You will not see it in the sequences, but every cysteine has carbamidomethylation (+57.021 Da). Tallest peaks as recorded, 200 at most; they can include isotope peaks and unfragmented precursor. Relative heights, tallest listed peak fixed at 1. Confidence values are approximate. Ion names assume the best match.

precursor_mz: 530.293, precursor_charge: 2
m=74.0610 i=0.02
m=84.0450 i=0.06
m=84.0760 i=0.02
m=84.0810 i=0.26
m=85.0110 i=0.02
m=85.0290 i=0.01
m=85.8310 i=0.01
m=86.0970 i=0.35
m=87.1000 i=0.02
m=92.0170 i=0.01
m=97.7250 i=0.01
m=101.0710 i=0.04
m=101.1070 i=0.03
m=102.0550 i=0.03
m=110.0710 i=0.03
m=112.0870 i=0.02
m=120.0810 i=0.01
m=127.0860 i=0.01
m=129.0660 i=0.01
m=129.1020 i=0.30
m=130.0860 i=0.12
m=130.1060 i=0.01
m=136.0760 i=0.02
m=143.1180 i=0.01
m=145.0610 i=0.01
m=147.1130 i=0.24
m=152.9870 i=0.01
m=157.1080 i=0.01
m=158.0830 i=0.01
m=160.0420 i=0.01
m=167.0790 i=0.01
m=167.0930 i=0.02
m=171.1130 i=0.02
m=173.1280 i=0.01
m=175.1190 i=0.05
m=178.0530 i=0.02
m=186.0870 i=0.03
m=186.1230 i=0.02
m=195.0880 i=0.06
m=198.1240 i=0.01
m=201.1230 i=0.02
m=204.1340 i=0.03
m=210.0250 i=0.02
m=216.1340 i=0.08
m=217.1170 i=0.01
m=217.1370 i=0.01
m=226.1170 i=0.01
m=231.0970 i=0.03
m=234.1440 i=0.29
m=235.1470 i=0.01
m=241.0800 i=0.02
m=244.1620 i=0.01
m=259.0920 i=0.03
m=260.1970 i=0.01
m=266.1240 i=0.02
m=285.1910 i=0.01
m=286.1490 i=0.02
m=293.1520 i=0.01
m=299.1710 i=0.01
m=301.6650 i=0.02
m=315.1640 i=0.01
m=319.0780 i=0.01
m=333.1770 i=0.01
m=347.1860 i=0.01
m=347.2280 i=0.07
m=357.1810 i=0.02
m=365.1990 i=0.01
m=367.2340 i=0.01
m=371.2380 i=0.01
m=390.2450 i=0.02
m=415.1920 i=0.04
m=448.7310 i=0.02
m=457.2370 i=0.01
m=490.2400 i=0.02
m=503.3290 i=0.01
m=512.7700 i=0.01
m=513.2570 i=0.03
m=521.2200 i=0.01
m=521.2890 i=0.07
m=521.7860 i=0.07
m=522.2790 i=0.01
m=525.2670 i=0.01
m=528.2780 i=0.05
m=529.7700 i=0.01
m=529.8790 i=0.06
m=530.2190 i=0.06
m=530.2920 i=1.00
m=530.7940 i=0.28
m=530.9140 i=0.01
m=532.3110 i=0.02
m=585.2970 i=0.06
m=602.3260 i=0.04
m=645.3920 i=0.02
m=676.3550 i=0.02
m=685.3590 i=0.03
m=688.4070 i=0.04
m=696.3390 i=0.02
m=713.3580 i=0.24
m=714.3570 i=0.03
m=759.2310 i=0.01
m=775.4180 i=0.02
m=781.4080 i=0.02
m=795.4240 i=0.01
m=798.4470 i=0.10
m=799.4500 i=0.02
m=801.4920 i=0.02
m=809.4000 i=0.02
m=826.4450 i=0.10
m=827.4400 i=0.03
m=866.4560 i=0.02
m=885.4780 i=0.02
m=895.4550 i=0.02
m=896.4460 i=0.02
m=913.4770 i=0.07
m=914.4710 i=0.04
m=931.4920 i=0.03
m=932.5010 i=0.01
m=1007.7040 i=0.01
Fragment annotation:
- 84.0450: imm. E-H2O
- 84.0810: imm. K-NH3
- 86.0970: imm. L/I
- 87.1000: imm. L/I isotope
- 101.0710: imm. Q
- 101.1070: imm. K
- 102.0550: imm. E
- 112.0870: imm. R-NH3
- 129.1020: y1-H2O
- 130.0860: y1-NH3
- 130.1060: y1-H2O isotope
- 143.1180: internal LG-CO
- 147.1130: y1
- 171.1130: internal LG
- 173.1280: internal LS-CO
- 186.0870: internal GQ
- 201.1230: internal LS
- 216.1340: y2-H2O
- 217.1170: y2-NH3
- 217.1370: y2-H2O isotope
- 231.0970: internal EE-CO
- 234.1440: y2
- 235.1470: y2 isotope
- 241.0800: internal EE-H2O
- 259.0920: internal EE
- 286.1490: b2
- 293.1520: b5^2
- 299.1710: internal LGQ
- 347.2280: y3
- 357.1810: b6^2
- 415.1920: b3
- 448.7310: b8-NH3^2
- 457.2370: b8^2
- 521.2890: precursor-H2O^2
- 521.7860: precursor-H2O^2 isotope
- 528.2780: b4
- 530.2920: precursor^2
- 530.7940: precursor^2 isotope
- 532.3110: y5
- 585.2970: b5
- 645.3920: y6
- 685.3590: a6
- 696.3390: b6-NH3
- 713.3580: b6
- 714.3570: b6 isotope
- 798.4470: a7
- 799.4500: a7 isotope
- 809.4000: b7-NH3
- 826.4450: b7
- 885.4780: y8-H2O
- 895.4550: b8-H2O
- 896.4460: b8-NH3
- 913.4770: b8
Possible identities:
  REELGQLSK (99%)
Modifications: none
Explained intensity: 78%
Bond coverage: 7 of 8

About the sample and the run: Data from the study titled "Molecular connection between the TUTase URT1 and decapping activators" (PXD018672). In terms of species, the sample is from Arabidopsis thaliana. Proteins were cut into peptides with trypsin.